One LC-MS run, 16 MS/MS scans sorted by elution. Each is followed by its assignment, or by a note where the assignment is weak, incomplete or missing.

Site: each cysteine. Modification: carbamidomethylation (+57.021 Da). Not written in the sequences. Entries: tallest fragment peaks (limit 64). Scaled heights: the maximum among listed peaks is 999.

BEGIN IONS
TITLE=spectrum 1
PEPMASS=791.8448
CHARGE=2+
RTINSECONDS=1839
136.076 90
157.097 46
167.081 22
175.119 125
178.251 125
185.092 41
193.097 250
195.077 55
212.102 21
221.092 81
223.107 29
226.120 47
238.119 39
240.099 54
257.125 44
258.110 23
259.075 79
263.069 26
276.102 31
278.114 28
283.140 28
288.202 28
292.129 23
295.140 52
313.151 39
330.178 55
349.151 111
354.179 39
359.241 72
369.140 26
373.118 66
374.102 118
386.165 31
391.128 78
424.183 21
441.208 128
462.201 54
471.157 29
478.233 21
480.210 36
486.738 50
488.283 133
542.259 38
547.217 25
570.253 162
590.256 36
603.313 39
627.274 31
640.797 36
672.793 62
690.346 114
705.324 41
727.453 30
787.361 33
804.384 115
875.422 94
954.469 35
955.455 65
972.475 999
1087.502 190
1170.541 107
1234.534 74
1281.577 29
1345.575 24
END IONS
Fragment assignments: 136.08 Imm-Y, 175.12 y1, 193.10 a2, 221.09 b2, 263.07 internal M(+15.99)D, 276.10 internal QM(+15.99), 283.14 internal PAN, 288.20 y2, 292.13 internal YQ, 349.15 b3, 359.24 y3, 391.13 internal QM(+15.99)D, 478.23 y9-17(2+), 486.74 y9(2+), 488.28 y4, 547.22 b5-64, 603.31 y5, 672.79 y12-18(2+), 690.35 y6, 787.36 y7-17, 804.38 y7, 875.42 y8, 954.47 y9-18, 955.46 y9-17, 972.48 y9, 1087.50 y10, 1170.54 y11-64, 1234.53 y11, 1345.58 y12-17
Plausible peptides: {"GYQM(+15.99)DPANSDEALR": "confident, 99%"}
Calculated monoisotopic mass: 1581.6729 Da
Share of listed intensity explained: 64%

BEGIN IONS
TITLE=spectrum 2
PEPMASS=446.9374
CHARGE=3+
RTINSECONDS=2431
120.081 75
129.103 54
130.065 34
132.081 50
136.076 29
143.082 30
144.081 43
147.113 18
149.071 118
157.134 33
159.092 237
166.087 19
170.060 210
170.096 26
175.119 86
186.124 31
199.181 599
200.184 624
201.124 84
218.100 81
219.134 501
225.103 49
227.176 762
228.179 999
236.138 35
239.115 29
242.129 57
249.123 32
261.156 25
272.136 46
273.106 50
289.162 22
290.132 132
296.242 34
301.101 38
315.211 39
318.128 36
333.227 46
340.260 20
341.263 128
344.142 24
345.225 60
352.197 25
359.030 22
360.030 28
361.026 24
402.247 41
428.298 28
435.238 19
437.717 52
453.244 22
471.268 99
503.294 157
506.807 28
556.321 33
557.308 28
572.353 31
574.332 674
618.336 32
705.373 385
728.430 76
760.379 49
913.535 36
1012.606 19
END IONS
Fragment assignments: 129.10 y1-18, 143.08 b2, 147.11 y1, 186.12 a3, 506.81 y9(2+), 913.54 y8, 1012.61 y9
Plausible peptides: {"AAAIVGKPLEELK": "possible, 45%", "AAALVGKPLEELK": "possible, 45%"}
The sequence fits with Ile and with Leu.
Probably mixed in: WMATLNR (2+), giving 175.12 y1, 289.16 y2, 318.13 b2, 402.25 y3, 503.29 y4, 574.33 y5, 705.37 y6

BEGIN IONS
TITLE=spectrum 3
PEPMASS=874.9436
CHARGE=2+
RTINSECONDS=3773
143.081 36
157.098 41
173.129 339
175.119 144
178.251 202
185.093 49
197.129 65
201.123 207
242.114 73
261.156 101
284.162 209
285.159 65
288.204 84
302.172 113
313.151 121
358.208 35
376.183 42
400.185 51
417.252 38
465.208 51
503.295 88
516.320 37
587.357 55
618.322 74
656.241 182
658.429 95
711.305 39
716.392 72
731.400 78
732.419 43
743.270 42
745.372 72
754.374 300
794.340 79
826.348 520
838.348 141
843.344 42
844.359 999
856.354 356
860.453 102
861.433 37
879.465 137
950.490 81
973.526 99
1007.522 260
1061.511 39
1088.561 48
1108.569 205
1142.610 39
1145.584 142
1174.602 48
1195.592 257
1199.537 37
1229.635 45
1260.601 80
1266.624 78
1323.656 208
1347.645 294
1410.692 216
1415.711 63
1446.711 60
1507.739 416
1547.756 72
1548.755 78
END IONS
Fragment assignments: 143.08 b2, 175.12 y1, 242.11 internal PSG, 284.16 internal VPS, 288.20 y2, 313.15 internal PSGA, 400.19 internal PSGAS, 417.25 y3, 516.32 y4, 587.36 y5, 716.39 y6, 745.37 y15-18(2+), 754.37 y15(2+), 861.43 y7-18, 879.47 y7, 950.49 y8, 1007.52 y9, 1108.57 y10, 1195.59 y11, 1266.62 y12, 1323.66 y13, 1410.69 y14, 1507.74 y15
Plausible peptides: {"AAVPSGASTGAYEAVELR": "confident, 99%"}
Calculated monoisotopic mass: 1747.8741 Da
Share of listed intensity explained: 37%

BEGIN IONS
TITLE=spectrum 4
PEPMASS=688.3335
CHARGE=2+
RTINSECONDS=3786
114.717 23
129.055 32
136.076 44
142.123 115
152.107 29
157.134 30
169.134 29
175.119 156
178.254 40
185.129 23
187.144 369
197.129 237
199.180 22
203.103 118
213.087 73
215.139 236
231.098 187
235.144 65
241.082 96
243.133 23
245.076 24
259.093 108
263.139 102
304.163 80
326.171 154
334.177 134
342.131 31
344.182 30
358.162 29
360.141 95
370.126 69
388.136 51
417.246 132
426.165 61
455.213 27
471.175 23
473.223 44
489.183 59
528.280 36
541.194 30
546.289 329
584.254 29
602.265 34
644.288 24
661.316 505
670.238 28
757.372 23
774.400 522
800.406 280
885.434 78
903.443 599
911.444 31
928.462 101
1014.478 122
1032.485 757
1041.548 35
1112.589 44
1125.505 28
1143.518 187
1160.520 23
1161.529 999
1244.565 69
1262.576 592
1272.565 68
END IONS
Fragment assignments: 175.12 y1, 187.14 a2, 197.13 b2-18, 203.10 internal TE-28, 213.09 internal TE-18, 215.14 b2, 231.10 internal TE, 241.08 internal EE-18, 243.13 internal EL, 245.08 internal DE, 259.09 internal EE, 304.16 y2, 326.17 b3-18, 342.13 internal TEE-18, 344.18 b3, 358.16 internal ELD, 360.14 internal TEE, 370.13 internal EEE-18, 388.14 internal EEE, 417.25 y3, 455.21 b4-18, 473.22 b4, 489.18 internal TEEE, 528.28 y4-18, 546.29 y4, 584.25 b5-18, 602.27 b5, 644.29 y5-17, 661.32 y5, 757.37 y6-17, 774.40 y6, 885.43 y7-18, 903.44 y7, 1014.48 y8-18, 1032.49 y8, 1143.52 y9-18, 1161.53 y9, 1244.57 y10-18, 1262.58 y10
Plausible peptides: {"ITEEELDELER": "confident, 99%"}
Calculated monoisotopic mass: 1374.6515 Da
Share of listed intensity explained: 84%

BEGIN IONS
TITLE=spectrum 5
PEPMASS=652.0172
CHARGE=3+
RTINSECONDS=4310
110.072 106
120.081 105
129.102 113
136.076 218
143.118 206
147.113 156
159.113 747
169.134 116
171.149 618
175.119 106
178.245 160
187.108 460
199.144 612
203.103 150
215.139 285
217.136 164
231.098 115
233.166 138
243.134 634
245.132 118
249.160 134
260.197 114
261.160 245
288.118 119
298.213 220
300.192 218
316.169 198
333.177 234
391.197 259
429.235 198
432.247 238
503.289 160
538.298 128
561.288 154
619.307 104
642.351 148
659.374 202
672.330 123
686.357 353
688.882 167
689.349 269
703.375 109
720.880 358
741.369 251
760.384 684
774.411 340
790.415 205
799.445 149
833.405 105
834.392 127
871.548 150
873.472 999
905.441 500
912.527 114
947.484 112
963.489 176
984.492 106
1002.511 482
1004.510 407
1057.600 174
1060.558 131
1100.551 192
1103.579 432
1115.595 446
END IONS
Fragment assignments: 110.07 Imm-H, 129.10 y1-18, 147.11 y1, 203.10 a2, 231.10 b2, 288.12 b3, 688.88 y14-64(2+), 703.38 b14(2+), 720.88 y14(2+)
Plausible peptides: {"TEGIIPALESSHAVALAM(+15.99)K": "probable, 90%"}
Calculated monoisotopic mass: 1953.0241 Da
Share of listed intensity explained: 9%
Probably mixed in: SVLELAQEVGEK (2+), giving 187.11 b2, 300.19 b3, 333.18 y3, 429.24 b4, 432.25 y4, 561.29 y5, 689.35 y6, 760.38 y7, 873.47 y8, 1002.51 y9, 1115.60 y10

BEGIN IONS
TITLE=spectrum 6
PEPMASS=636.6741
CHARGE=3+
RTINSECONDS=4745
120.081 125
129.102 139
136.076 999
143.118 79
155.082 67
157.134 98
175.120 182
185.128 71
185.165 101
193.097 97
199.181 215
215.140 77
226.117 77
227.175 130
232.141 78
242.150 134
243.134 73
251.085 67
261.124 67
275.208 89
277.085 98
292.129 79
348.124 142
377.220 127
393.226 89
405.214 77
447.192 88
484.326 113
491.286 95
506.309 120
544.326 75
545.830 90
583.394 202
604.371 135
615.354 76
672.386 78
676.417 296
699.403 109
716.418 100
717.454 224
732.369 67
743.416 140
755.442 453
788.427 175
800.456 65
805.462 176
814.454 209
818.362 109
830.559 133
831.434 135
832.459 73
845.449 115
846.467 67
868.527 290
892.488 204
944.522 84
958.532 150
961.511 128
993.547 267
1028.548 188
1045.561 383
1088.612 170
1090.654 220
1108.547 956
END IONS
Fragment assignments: 129.10 y1-18, 136.08 Imm-Y, 275.21 y2, 277.09 b2, 348.12 b3, 447.19 b4, 491.29 y4, 545.83 y9(2+), 604.37 y5, 717.45 y6, 818.36 b7, 1090.65 y9
Plausible peptides: {"M(+15.99)EAVLEEPYILITDKK": "confident, 99%"}
Calculated monoisotopic mass: 1906.9962 Da
Share of listed intensity explained: 23%
Probably mixed in: LAGYLGDVPLVR (2+), giving 175.12 y1, 185.13 b2, 242.15 b3, 405.21 b4, 484.33 y4, 583.39 y5, 755.44 y7, 868.53 y8, 1088.61 y10

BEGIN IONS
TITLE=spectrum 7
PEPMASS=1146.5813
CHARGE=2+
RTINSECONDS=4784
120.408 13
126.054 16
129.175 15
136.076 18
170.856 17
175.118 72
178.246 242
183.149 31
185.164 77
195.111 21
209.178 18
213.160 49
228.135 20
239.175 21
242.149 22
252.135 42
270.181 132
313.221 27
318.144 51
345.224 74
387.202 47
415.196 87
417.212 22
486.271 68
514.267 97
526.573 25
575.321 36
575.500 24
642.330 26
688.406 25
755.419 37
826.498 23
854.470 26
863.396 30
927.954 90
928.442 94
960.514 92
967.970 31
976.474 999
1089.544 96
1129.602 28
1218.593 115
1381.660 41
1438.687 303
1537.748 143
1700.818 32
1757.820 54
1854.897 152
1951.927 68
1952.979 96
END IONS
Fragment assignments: 136.08 Imm-Y, 175.12 y1, 185.16 a2, 195.11 internal PP, 213.16 b2, 228.14 internal VGA, 242.15 internal QL, 252.14 internal PPG, 270.18 b3, 318.14 internal PGY, 345.22 y3, 415.20 internal PPGY, 417.21 internal PGYV, 514.27 internal PPGYV, 575.32 y5, 688.41 y6, 755.42 b8, 854.47 b9, 927.95 y17(2+), 960.51 y9, 967.97 y18-17(2+), 976.47 y18(2+), 1089.54 y10, 1218.59 y11, 1381.66 y12, 1438.69 y13, 1537.75 y14, 1700.82 y15, 1757.82 y16, 1854.90 y17, 1951.93 y18
Plausible peptides: {"LVGAPPGYVGYEESGQLTEAVR": "confident, 99%"}
Calculated monoisotopic mass: 2291.1434 Da
Share of listed intensity explained: 78%

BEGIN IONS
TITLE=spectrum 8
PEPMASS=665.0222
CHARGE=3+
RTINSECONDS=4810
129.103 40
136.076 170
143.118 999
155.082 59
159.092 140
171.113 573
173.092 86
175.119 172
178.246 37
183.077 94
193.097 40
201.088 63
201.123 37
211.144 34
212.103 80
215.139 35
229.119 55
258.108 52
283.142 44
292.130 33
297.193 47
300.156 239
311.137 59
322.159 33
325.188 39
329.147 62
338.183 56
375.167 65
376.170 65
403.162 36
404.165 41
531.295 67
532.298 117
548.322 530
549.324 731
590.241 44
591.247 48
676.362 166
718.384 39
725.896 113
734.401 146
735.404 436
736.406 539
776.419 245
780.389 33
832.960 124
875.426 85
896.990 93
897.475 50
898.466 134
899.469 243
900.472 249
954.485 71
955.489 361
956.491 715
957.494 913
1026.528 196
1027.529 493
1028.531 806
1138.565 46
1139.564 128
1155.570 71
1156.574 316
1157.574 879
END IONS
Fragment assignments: 173.09 a2, 175.12 y1, 183.08 b2-18, 201.09 b2, 258.11 b3, 311.14 b4-18, 329.15 b4, 676.36 y12(2+), 725.90 y13(2+), 734.40 b15-18(2+), 776.42 y14(2+), 832.96 y15(2+), 896.99 y17(2+)
Plausible peptides: {"EAGALTVGVVTRPFSFEGR": "probable, 90%"}
Calculated monoisotopic mass: 1992.0429 Da
Share of listed intensity explained: 12%

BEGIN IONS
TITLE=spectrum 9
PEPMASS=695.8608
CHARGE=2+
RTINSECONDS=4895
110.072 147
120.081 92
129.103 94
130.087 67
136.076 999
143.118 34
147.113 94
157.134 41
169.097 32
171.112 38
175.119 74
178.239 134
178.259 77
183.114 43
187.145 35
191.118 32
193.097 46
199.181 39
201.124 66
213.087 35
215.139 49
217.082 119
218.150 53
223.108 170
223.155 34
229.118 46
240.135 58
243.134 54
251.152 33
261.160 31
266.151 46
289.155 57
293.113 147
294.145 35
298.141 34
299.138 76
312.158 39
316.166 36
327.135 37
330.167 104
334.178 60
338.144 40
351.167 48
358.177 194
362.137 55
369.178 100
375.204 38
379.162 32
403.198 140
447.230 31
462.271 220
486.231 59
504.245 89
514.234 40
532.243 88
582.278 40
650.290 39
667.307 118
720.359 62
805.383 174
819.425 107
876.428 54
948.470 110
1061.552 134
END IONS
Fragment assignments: 120.08 Imm-F, 129.10 y1-18, 130.09 y1-17, 147.11 y1, 201.12 y2-17, 217.08 b2, 218.15 y2, 312.16 b3-18, 316.17 internal PFA, 330.17 b3, 462.27 y4, 720.36 y6, 819.43 y7, 948.47 y8, 1061.55 y9
Plausible peptides: {"TDILEVEEPFAK": "confident, 99%"}
Calculated monoisotopic mass: 1389.7028 Da
Share of listed intensity explained: 25%

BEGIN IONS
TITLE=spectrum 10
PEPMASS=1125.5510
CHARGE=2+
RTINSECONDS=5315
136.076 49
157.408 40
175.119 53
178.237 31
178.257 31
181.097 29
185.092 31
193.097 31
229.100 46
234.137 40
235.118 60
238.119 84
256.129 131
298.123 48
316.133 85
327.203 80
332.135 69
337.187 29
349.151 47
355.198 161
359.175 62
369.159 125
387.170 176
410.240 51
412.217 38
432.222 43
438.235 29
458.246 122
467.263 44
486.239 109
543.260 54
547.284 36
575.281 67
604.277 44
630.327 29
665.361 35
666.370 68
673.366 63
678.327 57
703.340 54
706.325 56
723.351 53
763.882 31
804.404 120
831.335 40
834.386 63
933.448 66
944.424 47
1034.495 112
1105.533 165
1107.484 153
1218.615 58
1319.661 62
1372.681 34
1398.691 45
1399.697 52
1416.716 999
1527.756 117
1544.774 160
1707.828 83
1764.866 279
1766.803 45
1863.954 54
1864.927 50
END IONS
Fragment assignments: 136.08 Imm-Y, 175.12 y1, 185.09 internal PS, 229.10 b2, 238.12 internal PSA-18, 256.13 internal PSA, 298.12 b3-18, 316.13 b3, 349.15 internal GYQ, 355.20 internal PSAV, 359.18 a4, 369.16 b4-18, 387.17 b4, 412.22 internal PSAVG, 432.22 y3, 458.25 a5, 486.24 b5, 543.26 b6, 575.28 internal PSAVGY, 673.37 y6, 678.33 a7, 706.33 b7, 763.88 y14-18(2+), 804.40 y7, 834.39 b8, 933.45 y8, 1034.50 y9, 1105.53 y10, 1218.62 y11, 1319.66 y12, 1399.70 y13-17, 1416.72 y13, 1527.76 y14-17, 1544.77 y14, 1707.83 y15, 1764.87 y16
Plausible peptides: {"MPSAVGYQPTLATEMGALQER": "confident, 99%"}
Calculated monoisotopic mass: 2249.0820 Da
Share of listed intensity explained: 75%

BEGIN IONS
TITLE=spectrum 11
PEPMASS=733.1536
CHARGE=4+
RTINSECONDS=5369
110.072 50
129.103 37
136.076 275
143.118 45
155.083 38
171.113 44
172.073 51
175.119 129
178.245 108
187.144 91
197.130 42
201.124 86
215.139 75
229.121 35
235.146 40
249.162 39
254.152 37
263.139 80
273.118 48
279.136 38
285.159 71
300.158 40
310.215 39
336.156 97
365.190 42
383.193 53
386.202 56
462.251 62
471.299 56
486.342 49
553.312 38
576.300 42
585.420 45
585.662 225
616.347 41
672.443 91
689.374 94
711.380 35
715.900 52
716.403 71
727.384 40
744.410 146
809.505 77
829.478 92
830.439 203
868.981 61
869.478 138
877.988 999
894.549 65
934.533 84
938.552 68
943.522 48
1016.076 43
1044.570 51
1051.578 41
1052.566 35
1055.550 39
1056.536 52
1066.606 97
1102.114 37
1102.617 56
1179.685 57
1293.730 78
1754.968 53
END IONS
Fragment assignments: 110.07 Imm-H, 136.08 Imm-Y, 143.12 internal GI-28, 155.08 internal PG, 171.11 internal GI, 172.07 internal NG, 175.12 y1, 187.14 a2, 197.13 b2-18, 201.12 internal VT, 215.14 b2, 229.12 internal EV, 273.12 internal TNG, 285.16 internal NGI, 300.16 internal GIE, 336.16 internal TAY, 386.20 b4, 462.25 internal PGIGH, 486.34 y4, 553.31 y15(3+), 585.66 y16(3+), 672.44 y6, 715.90 y12(2+), 716.40 y12(2+) isotope, 744.41 y13(2+), 809.51 y7, 868.98 y16-18(2+), 869.48 y16-17(2+), 877.99 y16(2+), 934.53 y17(2+), 938.55 y8, 1016.08 y18(2+), 1051.58 y19(2+), 1066.61 y9, 1102.11 y20(2+), 1102.62 y20(2+) isotope, 1179.69 y10, 1293.73 y11, 1754.97 y16
Plausible peptides: {"LTNGIEVTAYIPGIGHNLQEHSVVLVR": "confident, 99%"}
Calculated monoisotopic mass: 2928.5821 Da
Share of listed intensity explained: 73%
Protein match: Small ribosomal subunit protein uS12 (rpsL, Q2RFP2)
Protein positions: 57-83
Species: Moorella thermoacetica

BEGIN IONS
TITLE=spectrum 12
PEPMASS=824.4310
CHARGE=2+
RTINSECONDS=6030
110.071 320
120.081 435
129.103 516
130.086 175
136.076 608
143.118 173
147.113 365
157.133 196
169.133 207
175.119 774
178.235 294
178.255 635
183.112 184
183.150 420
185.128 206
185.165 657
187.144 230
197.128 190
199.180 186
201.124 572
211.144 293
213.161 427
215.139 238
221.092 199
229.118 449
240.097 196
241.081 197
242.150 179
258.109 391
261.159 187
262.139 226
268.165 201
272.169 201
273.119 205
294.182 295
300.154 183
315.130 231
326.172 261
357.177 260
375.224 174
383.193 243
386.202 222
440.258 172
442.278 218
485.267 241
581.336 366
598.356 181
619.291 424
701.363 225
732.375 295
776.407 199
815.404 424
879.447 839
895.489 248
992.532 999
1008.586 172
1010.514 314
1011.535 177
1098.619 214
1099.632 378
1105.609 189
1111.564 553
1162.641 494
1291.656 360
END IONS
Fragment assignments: 120.08 Imm-F, 129.10 y1-18, 130.09 y1-17, 147.11 y1, 201.12 a2, 229.12 b2, 262.14 y2, 300.15 internal EGI, 315.13 internal QEG, 357.18 b3, 375.22 y3, 619.29 y5, 701.36 y12-18(2+), 732.38 y6, 879.45 y7, 992.53 y8, 1011.54 b9-18, 1105.61 y9, 1162.64 y10
Plausible peptides: {"VEQEGIIFLDEIDK": "confident, 99%"}
Calculated monoisotopic mass: 1646.8403 Da
Share of listed intensity explained: 35%

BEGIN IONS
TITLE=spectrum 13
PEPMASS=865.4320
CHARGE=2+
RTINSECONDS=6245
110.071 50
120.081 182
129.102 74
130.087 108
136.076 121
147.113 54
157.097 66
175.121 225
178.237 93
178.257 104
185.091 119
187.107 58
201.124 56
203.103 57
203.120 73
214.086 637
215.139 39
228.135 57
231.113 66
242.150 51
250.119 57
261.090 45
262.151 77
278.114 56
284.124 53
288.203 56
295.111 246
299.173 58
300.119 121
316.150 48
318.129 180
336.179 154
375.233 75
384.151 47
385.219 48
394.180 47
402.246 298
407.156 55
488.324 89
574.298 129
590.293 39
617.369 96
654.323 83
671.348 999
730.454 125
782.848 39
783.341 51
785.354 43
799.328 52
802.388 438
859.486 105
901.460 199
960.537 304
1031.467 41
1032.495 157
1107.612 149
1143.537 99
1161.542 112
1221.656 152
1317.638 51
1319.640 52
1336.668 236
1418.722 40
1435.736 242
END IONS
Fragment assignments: 120.08 Imm-F, 175.12 y1, 231.11 b2-64, 262.15 y2, 295.11 b2, 375.23 y3, 394.18 b3, 488.32 y4, 617.37 y5, 730.45 y6, 859.49 y7, 960.54 y8, 1107.61 y9, 1221.66 y10, 1319.64 y11-17, 1336.67 y11, 1418.72 y12-17, 1435.74 y12
Plausible peptides: {"FM(+15.99)VDNFTELELLSR": "confident, 99%"}
Calculated monoisotopic mass: 1728.8393 Da
Share of listed intensity explained: 31%

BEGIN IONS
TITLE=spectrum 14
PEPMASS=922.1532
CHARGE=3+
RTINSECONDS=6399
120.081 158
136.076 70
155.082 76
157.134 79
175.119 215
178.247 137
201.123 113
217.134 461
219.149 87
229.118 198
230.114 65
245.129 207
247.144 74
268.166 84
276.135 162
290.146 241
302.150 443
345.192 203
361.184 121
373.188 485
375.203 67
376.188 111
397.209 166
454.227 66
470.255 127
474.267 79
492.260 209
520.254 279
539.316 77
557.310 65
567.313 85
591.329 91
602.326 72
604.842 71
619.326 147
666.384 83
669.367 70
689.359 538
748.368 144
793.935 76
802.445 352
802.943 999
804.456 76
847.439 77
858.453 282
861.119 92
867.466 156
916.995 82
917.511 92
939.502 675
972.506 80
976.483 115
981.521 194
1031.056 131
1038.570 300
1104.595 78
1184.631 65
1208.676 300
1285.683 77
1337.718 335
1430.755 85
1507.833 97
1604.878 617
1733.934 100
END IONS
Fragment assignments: 120.08 Imm-F, 155.08 internal PG, 157.13 a2, 175.12 y1, 201.12 internal IS, 217.13 internal PF-28, 219.15 internal FV-28, 229.12 internal VE, 245.13 internal PF, 247.14 internal FV, 268.17 internal PGI, 276.14 internal FGA, 290.15 y2, 302.15 internal PFG, 361.18 y3, 373.19 internal APFG, 375.20 internal GAFV, 376.19 internal FVE, 397.21 internal EPGI, 454.23 internal PGIEG, 470.26 y8(2+), 474.27 y4, 520.25 internal PFGAF, 557.31 b6, 567.31 internal PGIEGL, 602.33 y5, 604.84 y11(2+), 619.33 internal PFGAFV, 669.37 y12(2+), 689.36 y6, 793.94 y15-18(2+), 802.45 y7, 802.94 y15(2+), 858.45 y16-18(2+), 867.47 y16(2+), 917.00 y17(2+), 939.50 y8, 972.51 y18-18(2+), 981.52 y18(2+), 1031.06 y19(2+), 1038.57 y9, 1104.60 y20(2+), 1208.68 y11, 1337.72 y12, 1507.83 y14, 1604.88 y15, 1733.93 y16
Plausible peptides: {"LAPFGAFVEVEPGIEGLVHISQLADR": "probable, 90%"}
Calculated monoisotopic mass: 2763.4596 Da
Share of listed intensity explained: 85%

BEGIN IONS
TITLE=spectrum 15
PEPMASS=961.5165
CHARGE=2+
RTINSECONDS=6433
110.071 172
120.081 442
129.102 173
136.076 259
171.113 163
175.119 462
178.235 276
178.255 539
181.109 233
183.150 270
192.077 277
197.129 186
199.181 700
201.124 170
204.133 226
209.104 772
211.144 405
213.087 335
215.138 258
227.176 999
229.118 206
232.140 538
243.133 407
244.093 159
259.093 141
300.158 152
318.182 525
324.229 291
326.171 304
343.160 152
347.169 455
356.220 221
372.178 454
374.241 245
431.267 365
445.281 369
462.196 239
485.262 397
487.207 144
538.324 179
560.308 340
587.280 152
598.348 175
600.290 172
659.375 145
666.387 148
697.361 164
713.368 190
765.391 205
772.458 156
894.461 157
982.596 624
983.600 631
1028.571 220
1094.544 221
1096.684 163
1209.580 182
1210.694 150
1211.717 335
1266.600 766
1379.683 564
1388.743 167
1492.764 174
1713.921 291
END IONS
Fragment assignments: 110.07 Imm-H, 120.08 Imm-F, 175.12 y1, 181.11 a2, 209.10 b2, 232.14 y2, 326.17 internal PDI, 347.17 y3, 462.20 y4, 587.28 internal PDIFN, 1028.57 y9, 1388.74 y12, 1713.92 y15
Plausible peptides: {"AHPDIFNVLLQVLDDGR": "probable, 90%"}
Calculated monoisotopic mass: 1921.0058 Da
Share of listed intensity explained: 23%

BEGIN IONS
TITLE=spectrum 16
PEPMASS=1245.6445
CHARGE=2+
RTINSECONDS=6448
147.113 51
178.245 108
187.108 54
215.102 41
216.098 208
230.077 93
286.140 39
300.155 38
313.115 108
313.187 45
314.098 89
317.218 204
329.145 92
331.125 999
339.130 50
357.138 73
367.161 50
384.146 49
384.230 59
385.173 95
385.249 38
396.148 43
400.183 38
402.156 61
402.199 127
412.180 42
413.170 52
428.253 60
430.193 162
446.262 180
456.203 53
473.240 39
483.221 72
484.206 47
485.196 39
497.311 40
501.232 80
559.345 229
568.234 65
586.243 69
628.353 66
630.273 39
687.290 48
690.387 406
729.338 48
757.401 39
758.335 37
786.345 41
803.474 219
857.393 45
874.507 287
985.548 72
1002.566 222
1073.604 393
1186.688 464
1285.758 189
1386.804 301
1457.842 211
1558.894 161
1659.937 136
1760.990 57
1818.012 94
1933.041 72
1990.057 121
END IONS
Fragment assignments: 147.11 y1, 187.11 internal DV-28, 215.10 internal DV, 216.10 b2, 230.08 internal ND, 286.14 internal DVA, 300.16 internal LEG, 313.12 b3-18, 313.19 internal LAQ, 314.10 b3-17, 317.22 y3, 329.15 internal NDV, 331.13 b3, 400.18 internal NDVA, 402.20 a4, 412.18 b4-18, 413.17 b4-17, 428.25 y4-18, 430.19 b4, 446.26 y4, 483.22 b5-18, 484.21 b5-17, 501.23 b5, 559.35 y5, 690.39 y6, 803.47 y7, 874.51 y8, 985.55 y9-17, 1002.57 y9, 1073.60 y10, 1186.69 y11, 1285.76 y12, 1386.80 y13, 1457.84 y14, 1558.89 y15, 1659.94 y16, 1760.99 y17, 1818.01 y18, 1933.04 y19, 1990.06 y20
Plausible peptides: {"TNDVAGDGTTTATVLAQAIMLEGLK": "confident, 99%"}
Calculated monoisotopic mass: 2489.2683 Da
Share of listed intensity explained: 84%

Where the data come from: Sampled organism(s): Moorella thermoacetica ATCC 39073. The sample: strain: ATCC 39073. The proteins were cleaved with trypsin. Spectra were recorded on Orbitrap Fusion Lumos using HCD fragmentation.